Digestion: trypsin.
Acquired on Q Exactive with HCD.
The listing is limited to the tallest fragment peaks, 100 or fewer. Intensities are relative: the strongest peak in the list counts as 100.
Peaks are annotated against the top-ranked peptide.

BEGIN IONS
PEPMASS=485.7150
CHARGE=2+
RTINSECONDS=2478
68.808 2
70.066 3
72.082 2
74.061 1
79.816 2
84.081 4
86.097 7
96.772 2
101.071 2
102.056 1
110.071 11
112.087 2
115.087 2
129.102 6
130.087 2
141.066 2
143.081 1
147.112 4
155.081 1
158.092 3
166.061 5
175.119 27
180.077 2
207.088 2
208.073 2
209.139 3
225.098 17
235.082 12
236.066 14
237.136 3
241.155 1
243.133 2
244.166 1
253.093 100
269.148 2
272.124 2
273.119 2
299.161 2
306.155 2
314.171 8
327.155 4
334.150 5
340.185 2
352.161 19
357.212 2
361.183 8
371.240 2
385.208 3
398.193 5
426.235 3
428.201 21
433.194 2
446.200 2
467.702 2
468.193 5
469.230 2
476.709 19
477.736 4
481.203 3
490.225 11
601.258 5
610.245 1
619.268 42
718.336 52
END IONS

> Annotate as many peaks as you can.
175.119 is y1 +R, 361.183 is y3 +AD, 490.225 is y4 +E, 619.268 is y5 +E, 718.336 is y6 +V, 428.201 is y7^2 +H, 253.093 is b2 +DH, 352.161 is b3 +V, 481.203 is b4 +E, 610.245 is b5 +E, 158.092 is y1-17, 273.119 is y2-17, 601.258 is y5-18, 235.082 is b2-18, 334.150 is b3-18, 225.098 is a2, 476.709 is precursor-18^2, 209.139 is internal HV-28, 237.136 is internal HV, 72.082 is Imm-V, 102.056 is Imm-E, 110.071 is Imm-H, 112.087 is Imm-R-17

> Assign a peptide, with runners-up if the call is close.
* DHVEEADR - 0.99

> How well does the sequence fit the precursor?
With a calculated m/z of 485.7149, the error comes to +0.3 ppm.

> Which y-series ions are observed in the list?
y1, y3, y4, y5, y6 and y7.

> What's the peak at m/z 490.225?
The peak at m/z 490.225 comes from y4, that is, the last 4 residues (EADR), charge 1+.